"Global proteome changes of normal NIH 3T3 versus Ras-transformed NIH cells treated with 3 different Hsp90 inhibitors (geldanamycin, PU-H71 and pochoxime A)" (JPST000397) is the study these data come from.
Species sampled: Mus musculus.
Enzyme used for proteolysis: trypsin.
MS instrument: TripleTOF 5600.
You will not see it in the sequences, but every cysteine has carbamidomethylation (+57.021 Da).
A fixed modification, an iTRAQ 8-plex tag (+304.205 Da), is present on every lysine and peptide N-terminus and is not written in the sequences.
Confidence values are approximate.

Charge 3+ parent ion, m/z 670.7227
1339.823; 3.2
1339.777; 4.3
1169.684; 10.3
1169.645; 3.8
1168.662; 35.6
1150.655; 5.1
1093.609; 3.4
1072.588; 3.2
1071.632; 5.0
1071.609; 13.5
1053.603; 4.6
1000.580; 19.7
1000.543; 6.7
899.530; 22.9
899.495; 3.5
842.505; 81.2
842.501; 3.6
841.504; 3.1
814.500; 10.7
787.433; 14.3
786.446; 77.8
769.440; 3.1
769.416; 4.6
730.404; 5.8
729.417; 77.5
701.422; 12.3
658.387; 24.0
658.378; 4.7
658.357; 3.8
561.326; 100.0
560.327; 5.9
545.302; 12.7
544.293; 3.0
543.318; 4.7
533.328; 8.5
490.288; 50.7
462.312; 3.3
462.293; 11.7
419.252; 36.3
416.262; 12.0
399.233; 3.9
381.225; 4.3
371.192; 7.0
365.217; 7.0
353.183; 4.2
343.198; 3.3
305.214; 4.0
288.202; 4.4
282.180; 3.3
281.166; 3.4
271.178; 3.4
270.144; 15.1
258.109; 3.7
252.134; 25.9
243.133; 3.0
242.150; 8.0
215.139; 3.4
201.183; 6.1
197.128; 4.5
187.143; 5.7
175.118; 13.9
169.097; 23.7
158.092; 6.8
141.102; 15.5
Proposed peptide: NAAPALPATLGALEQLR - 99%
Molecular formula: C82[13C]7H152N25[15N]O26
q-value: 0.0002
Assigned peaks:
internal-AP-CO	141.10
y1-NH3	158.09
internal-AP	169.10
y1	175.12
internal-TL-CO	187.14
internal-TL-H2O	197.13
internal-TL	215.14
internal-QL	242.15
internal-LE	243.13
internal-PAT-H2O	252.13
internal-EQ	258.11
internal-PAT	270.14
y2-NH3	271.18
internal-PAL	282.18
y2	288.20
tag ion	305.21
internal-ATLG	343.20
internal-LEQ-H2O	353.18
y6 2+	365.22
internal-LEQ	371.19
y3-NH3	399.23
y3	416.26
b1	419.25
a2	462.29
b2	490.29
a3	533.33
b3-H2O	543.32
b3-NH3	544.29
y4	545.30
b3	561.33
b4	658.38
y5	658.39
a5	701.42
b5	729.42
y7-NH3	769.42
y7	786.45
a6	814.50
b6	842.51
y8	899.53
y9	1000.58
y10-H2O	1053.60
y10	1071.61
b9-H2O	1093.61
y11-H2O	1150.66
y11	1168.66